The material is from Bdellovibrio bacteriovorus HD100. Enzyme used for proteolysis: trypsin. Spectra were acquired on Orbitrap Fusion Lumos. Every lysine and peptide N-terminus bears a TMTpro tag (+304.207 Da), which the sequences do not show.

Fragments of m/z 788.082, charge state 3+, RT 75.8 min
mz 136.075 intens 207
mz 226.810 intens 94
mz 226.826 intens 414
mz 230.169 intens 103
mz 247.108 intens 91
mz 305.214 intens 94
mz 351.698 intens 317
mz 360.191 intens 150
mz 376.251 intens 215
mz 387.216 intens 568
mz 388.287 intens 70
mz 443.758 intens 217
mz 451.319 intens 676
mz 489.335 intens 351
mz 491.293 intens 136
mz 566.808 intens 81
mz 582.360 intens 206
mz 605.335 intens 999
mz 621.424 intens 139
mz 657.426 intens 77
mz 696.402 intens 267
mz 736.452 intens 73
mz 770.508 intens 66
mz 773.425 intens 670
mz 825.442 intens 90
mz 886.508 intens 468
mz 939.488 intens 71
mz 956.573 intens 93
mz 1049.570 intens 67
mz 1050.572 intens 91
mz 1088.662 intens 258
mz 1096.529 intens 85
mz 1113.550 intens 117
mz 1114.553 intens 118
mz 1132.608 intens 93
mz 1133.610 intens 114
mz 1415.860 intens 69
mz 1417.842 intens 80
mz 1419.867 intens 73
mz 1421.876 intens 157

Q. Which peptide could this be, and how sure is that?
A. WNPALYTVSSNENMK
ID confidence: 0.99
Could also be: none found

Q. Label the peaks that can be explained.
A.
- 605.335: b2
- 451.319: y1
- 773.425: b4
- 886.508: b5
- 696.402: y3
- 136.075: immonium Y
- 582.360: y2
- 491.293: b1
- 1114.553: y7 isotope
- 1113.550: y7
- 1133.610: b7-H2O isotope
- 305.214: cleaved tag
- 1132.608: b7-H2O
- 825.442: y4
- 1096.529: y7-NH3
- 939.488: y5
- 1049.570: b6
Another precursor seems to contribute: ALPAIADAVK/2 at m/z 789.00, with b2 489.335, y3 621.424, b4 657.426, y4 736.452, b5 770.508, b7 956.573, y8 1088.662